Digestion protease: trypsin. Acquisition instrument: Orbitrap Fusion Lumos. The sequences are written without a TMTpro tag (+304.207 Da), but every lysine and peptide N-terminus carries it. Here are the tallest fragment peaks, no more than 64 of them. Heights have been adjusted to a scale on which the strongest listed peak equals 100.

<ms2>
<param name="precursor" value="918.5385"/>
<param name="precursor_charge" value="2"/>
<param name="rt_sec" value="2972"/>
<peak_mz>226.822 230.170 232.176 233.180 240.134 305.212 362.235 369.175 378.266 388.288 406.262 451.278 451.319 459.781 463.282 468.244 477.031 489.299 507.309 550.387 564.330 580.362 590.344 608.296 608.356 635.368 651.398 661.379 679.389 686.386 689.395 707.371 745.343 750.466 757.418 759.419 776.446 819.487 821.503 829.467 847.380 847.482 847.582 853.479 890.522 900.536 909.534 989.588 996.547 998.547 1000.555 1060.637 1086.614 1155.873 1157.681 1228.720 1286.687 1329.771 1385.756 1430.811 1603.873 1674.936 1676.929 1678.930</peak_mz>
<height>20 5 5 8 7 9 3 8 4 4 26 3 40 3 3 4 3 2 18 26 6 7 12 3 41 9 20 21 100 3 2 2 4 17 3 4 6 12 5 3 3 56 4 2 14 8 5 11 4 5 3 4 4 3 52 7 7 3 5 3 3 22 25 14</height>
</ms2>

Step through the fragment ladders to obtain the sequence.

The precursor ion (m/z 918.5385, charge 2+) has a neutral mass of 1835.062 Da.

With water plus a proton (19.018) as the starting point, the y ladder from the C-terminus reads:
y1 451.319: +432.301 = K(+304.21)
y2 550.387: +99.068 = V
y4 750.466: +200.079 = tentatively A + E, or C + P, order unknown
y5 821.503: +71.037 = A
y7 989.588: +168.085 = tentatively A + P, order unknown
y8 1060.637: +71.049 = A
y9 1157.681: +97.044 = P
y10 1228.720: +71.039 = A
y11 1329.771: +101.051 = T
y12 1430.811: +101.040 = T
Gap from the last y ion to MH+: 405.26 = T with the terminal +304.21

b-ion ladder, read starting at the N-terminus, from a single proton (1.007):
b1 406.262: +405.255 = T with the terminal +304.21
b2 507.309: +101.047 = T
b3 608.356: +101.047 = T
b4 679.389: +71.033 = A
b5 776.446: +97.057 = P
b6 847.482: +71.036 = A
b? 1086.614: +239.132 = a stretch of undetermined residues
b? 1286.687: +200.073 = tentatively A + E, or C + P, order unknown
b? 1385.756: +99.069 = V
How far from the last b ion to MH+ minus water? 432.30 = K(+304.21)

Together the steps give TTTAPA[168.085]A[200.073]VK, with each open stretch written as its mass.

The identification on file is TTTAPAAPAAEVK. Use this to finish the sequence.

AP accounts for the 168.085 gap (calc. 168.090).
AE accounts for the 200.073 gap (calc. 200.080).
Its calculated mass is 1835.065 Da, and the precursor gives 1835.062.

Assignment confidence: 99%
Annotation: 240.134 -> int(APA), 305.212 -> cleaved tag, 369.175 -> int(PAAE), 378.266 -> a1, 406.262 -> b1, 451.319 -> y1, 459.781 -> y6^2, 468.244 -> int(PAAEV), 489.299 -> b2-H2O, 507.309 -> b2, 550.387 -> y2, 580.362 -> a3, 590.344 -> b3-H2O, 608.356 -> b3, 651.398 -> a4, 661.379 -> b4-H2O, 679.389 -> b4, 750.466 -> y4, 776.446 -> b5, 819.487 -> a6, 821.503 -> y5, 829.467 -> b6-H2O, 847.482 -> b6, 909.534 -> parent-H2O^2, 989.588 -> y7, 1060.637 -> y8, 1086.614 -> b9, 1157.681 -> y9, 1228.720 -> y10, 1286.687 -> b11, 1329.771 -> y11, 1385.756 -> b12, 1430.811 -> y12